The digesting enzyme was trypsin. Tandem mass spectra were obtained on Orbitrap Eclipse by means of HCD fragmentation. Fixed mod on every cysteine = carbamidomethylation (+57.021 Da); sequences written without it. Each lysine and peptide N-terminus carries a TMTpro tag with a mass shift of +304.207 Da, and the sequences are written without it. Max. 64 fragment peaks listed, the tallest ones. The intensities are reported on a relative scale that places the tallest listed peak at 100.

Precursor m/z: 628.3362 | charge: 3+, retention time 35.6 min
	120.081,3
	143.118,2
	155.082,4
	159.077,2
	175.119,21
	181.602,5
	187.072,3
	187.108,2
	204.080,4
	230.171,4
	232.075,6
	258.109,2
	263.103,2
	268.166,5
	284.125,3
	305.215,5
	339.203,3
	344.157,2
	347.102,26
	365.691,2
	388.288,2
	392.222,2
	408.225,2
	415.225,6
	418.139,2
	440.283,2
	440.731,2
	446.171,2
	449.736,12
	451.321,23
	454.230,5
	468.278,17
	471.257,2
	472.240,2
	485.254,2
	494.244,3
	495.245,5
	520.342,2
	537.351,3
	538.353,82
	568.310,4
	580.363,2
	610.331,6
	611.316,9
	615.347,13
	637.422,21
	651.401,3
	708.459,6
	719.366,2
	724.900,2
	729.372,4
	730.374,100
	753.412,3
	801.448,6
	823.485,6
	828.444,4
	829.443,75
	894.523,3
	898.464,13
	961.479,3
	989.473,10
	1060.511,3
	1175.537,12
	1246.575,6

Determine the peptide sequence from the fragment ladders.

With m/z 628.3362 and charge 3+, the precursor has a neutral mass of 1881.987 Da.

The y series is read from the C-terminus and starts from water plus a proton (19.018):
y1 451.321: +432.303 = K(+304.21)
y2 538.353: +87.032 = S
y3 637.422: +99.069 = V
y4 708.459: +71.037 = A
y5 823.485: +115.026 = D
y6 894.523: +71.038 = A
From: last y ion; to: whole peptide (MH+); difference: 988.47 = an open gap

b series, N-terminal end first, starting from the mass of a proton (1.007):
b1 468.278: +467.271 = Y with the terminal +304.21
b2 615.347: +147.069 = F
b3 730.374: +115.027 = D
b4 829.443: +99.069 = V
b5 989.473: +160.030 = C(+57.02)
b6 1060.511: +71.038 = A
b7 1175.537: +115.026 = D
b8 1246.575: +71.038 = A
What remains between the final b ion and the whole peptide (MH+, less water)? 618.41 = an open gap

Matched to YFDVCADAVSK, 1881.979 Da calc.

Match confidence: confident, 99%
Peak labels:
730.374 → b3
538.353 → y2
829.443 → b4
347.102 → int. CAD
451.321 → y1
637.422 → y3
468.278 → b1
615.347 → b2
1175.537 → b7
989.473 → b5
823.485 → y5
708.459 → y4
232.075 → int. CA
1246.575 → b8
801.448 → a4
305.215 → cleaved tag
568.310 → y8-18^2+
204.080 → int. CA-28
187.072 → int. AD
894.523 → y6
961.479 → a5
120.081 → immonium F
1060.511 → b6
263.103 → int. FD
440.283 → a1
258.109 → int. ADA
187.108 → int. VS
520.342 → y2-18
418.139 → int. CADA
446.171 → int. DVCA
159.077 → int. AD-28